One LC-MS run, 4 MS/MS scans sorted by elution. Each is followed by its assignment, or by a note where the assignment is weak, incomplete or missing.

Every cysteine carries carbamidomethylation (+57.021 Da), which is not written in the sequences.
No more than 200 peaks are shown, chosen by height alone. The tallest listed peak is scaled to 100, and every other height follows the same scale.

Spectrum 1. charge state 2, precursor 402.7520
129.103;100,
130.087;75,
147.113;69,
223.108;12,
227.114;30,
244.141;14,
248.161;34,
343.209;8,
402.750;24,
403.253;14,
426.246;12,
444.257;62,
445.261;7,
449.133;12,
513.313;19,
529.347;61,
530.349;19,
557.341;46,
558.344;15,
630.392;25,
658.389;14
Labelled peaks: 147.11 y1 +K, 248.16 y2 +T, 343.21 b3 +VRS, 444.26 b4 +T, 557.34 b5 +L, 658.39 b6 +T, 129.10 y1-18, 130.09 y1-17, 426.25 b4-18, 529.35 a5, 630.39 a6, 402.75 precursor(2+), 244.14 int. RS, 403.25 precursor(2+) M+1, 445.26 b4 M+1, 530.35 a5 M+1, 558.34 b5 M+1
Match: VRSTLTK, 80%

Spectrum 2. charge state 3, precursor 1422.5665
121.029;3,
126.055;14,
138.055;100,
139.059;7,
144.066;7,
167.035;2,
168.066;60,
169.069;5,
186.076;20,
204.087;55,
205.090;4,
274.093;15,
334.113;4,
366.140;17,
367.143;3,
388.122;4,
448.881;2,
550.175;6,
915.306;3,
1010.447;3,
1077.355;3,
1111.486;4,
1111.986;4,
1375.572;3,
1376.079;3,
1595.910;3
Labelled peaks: no ion series assigned
Match: no reliable match

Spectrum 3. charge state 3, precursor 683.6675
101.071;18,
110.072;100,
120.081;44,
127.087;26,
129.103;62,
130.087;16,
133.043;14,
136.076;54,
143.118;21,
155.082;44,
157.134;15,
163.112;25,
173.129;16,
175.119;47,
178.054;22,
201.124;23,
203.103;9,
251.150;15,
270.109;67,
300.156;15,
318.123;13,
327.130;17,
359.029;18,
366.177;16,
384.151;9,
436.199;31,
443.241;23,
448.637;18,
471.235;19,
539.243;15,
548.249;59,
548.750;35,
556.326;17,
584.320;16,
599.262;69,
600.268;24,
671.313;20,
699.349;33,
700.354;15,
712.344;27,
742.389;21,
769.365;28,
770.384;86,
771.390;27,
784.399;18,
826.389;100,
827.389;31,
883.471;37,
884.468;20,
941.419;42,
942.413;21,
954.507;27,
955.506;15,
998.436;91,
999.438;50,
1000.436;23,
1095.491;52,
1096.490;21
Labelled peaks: 175.12 y1 +R, 436.20 y3 +TC, 599.26 y4 +Y, 712.34 y5 +L, 769.37 y6 +G, 826.39 y7 +G, 941.42 y8 +D, 998.44 y9 +G, 1095.49 y10 +P, 548.25 y10(2+), 471.24 b4, 584.32 b5 +L, 699.35 b6 +D, 770.38 b7 +A, 883.47 b8 +L, 954.51 b9 +A, 318.12 y2-17, 539.24 y10-18(2+), 443.24 a4, 556.33 a5, 742.39 a7, 127.09 int. PG-28, 155.08 int. PG, 251.15 int. HL, 270.11 int. PGD, 300.16 int. LDA, 327.13 int. PGDG, 366.18 int. HLD, 384.15 int. PGDGG, 110.07 H immonium, 120.08 F immonium, 133.04 C(cam) immonium, 136.08 Y immonium, 548.75 y10(2+) M+1, 600.27 y4 M+1, 700.35 b6 M+1, 771.39 b7 M+1, 827.39 y7 M+1, 884.47 b8 M+1, 955.51 b9 M+1, 999.44 y9 M+1, 1000.44 y9 M+2, 1096.49 y10 M+1
Match: VSFHLDALAPGDGGLYTCR, 99%
Explained intensity: 83%
Residues the ladder does not order: V1-H4, T17-C18

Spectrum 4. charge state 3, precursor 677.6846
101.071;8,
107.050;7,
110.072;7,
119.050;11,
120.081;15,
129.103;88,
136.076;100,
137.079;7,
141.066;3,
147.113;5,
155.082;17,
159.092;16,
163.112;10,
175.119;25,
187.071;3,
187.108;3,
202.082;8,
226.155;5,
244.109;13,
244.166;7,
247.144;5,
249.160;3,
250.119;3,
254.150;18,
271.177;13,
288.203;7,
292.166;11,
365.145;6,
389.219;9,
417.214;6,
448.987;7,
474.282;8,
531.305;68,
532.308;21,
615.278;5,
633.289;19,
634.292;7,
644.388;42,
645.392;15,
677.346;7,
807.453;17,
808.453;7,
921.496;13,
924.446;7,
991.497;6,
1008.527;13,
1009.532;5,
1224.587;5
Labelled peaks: 175.12 y1 +R, 288.20 y2 +I, 474.28 y3 +W, 531.31 y4 +G, 644.39 y5 +L, 807.45 y6 +Y, 921.50 y7 +N, 1008.53 y8 +S, 292.17 b2 +YK, 389.22 b3 +P, 924.45 b8, 1224.59 b11 +VSN, 271.18 y2-17, 991.50 y8-17, 155.08 int. PG, 187.11 int. VS, 202.08 int. SN, 226.16 int. KP, 244.11 int. GW, 254.15 int. PGV, 365.15 int. SNY, 417.21 int. PGVY, 633.29 int. PGVYTD, 136.08 Y immonium, 159.09 W immonium, 137.08 Y immonium M+1, 532.31 y4 M+1, 634.29 int. PGVYTD M+1, 645.39 y5 M+1, 808.45 y6 M+1, 1009.53 y8 M+1
Match: YKPGVYTDVSNYLGWIR, 98%
Explained intensity: 73%
Residues the ladder does not order: Y1-K2, G4-D8

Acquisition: Source species: Equus caballus. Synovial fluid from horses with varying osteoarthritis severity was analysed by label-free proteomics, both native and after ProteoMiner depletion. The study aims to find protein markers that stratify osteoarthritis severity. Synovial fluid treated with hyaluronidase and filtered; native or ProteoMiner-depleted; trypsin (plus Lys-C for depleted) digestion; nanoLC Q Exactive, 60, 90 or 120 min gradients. Peptides were produced with trypsin as the protease. What were the spectra measured on? Q Exactive.